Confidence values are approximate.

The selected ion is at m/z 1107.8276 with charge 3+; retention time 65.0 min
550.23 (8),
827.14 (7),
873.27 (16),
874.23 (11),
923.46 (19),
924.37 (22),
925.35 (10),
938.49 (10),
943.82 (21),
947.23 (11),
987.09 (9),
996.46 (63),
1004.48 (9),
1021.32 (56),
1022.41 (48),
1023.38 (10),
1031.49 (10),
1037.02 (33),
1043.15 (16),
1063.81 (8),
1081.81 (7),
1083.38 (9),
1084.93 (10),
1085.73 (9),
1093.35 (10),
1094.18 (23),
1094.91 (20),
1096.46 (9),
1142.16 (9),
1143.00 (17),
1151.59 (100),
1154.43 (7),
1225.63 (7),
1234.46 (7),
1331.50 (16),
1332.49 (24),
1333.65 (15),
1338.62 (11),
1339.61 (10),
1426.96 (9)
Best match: [+229.1629]-HGGS[+79.9663]PQPLATT[+79.9663]PLSQEPVNPPSEAS[+79.9663]PTR 0.45; alternatively [+229.1629]-HGGS[+79.9663]PQPLAT[+79.9663]TPLSQEPVNPPSEAS[+79.9663]PTR 0.10; alternatively [+229.1629]-HGGS[+79.9663]PQPLATTPLS[+79.9663]QEPVNPPSEAS[+79.9663]PTR 0.10; alternatively [+229.1629]-HGGS[+79.9663]PQPLATT[+79.9663]PLSQEPVNPPS[+79.9663]EASPTR 0.05; alternatively another sequence or form 0.30
Positional isomers that this scan does not fully resolve.
Neutral mass: 3320.461 Da
Identified fragments, taking the likeliest candidate:
827.14,y7+
924.37,y8+
1021.32,y9+
1234.46,y11+
1331.50,y12+
943.82,y17++
873.27,b6+
1083.38,b8+
1154.43,b9+
1094.18,b18++
923.46,y9-H3PO4+
550.23,b4-H3PO4+
1338.62,b11-H3PO4+
947.23,b16-H3PO4++
987.09,b16-H2O++
1142.16,b19-H2O++
1084.93,y19++ or b18-H2O++
874.23,b6+ M+1
925.35,y8+ M+1
1339.61,b11-H3PO4+ M+1

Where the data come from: Species of origin: Homo sapiens. The study examines how short (3 h) amino acid withdrawal remodels the phosphoproteome of cytosolic and nuclear fractions of HEK293T cells. Fractionated samples from fed and starved cells were combined by TMT labelling, enriched for phosphopeptides and split into high-pH fractions. The sample: strain: HEK293T; material: cells; extract: phosphopeptide enrichment (Fe-NTA); fraction: 3. Proteins were cut into peptides with trypsin. MS instrument: Orbitrap Fusion Lumos | fragmentation: CID. Fragments were measured at unit resolution, so match them within 0.5 m/z.